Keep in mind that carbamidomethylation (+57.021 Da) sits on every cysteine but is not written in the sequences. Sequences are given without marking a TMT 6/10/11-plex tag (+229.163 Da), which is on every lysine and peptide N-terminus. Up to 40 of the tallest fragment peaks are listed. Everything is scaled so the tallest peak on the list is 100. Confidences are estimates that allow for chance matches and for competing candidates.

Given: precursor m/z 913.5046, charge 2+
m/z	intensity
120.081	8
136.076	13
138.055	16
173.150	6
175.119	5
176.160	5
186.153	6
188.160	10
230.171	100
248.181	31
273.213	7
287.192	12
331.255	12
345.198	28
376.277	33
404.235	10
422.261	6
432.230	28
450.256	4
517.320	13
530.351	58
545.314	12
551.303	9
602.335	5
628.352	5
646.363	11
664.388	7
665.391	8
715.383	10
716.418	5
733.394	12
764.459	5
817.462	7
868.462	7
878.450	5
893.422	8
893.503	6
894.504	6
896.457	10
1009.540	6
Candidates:
  DSITSYLTGEPGK - 99%
Modifications: only the fixed ones; Chemical formula: C75[13C]8H134N16[15N]2O27; Calculated monoisotopic mass: 1824.9875 Da; Backbone bonds with an ion: 10 of 12; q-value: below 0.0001; From protein: Ankyrin-3 (Ank3, G5E8K5); Location: 1819-1831; Order not fixed by the main ion series: G9-E10, P11-G12
Ion assignments: 230.171 (cleaved tag); 530.351 (y3+); 376.277 (y1+); 345.198 (b1+); 432.230 (b2+); 517.320 (a3+); 136.076 (Y immonium); 545.314 (b3+); 733.394 (b5+); 646.363 (b4+); 715.383 (b5-H2O+); 404.235 (a2+); 896.457 (b6+); 817.462 (y6+); 868.462 (a6+); 1009.540 (b7+); 716.418 (y5+); 628.352 (b4-H2O+); 878.450 (b6-H2O+)

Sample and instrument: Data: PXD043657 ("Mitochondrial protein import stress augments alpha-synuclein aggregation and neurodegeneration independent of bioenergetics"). Species sampled: Mus musculus. Conditions of this sample: material: spinal cord, Triton X-100 insoluble fraction; extract: 0.5% Triton X-100 insoluble fraction. The peptides come from proteins digested with trypsin. The instrument was Orbitrap Fusion Lumos.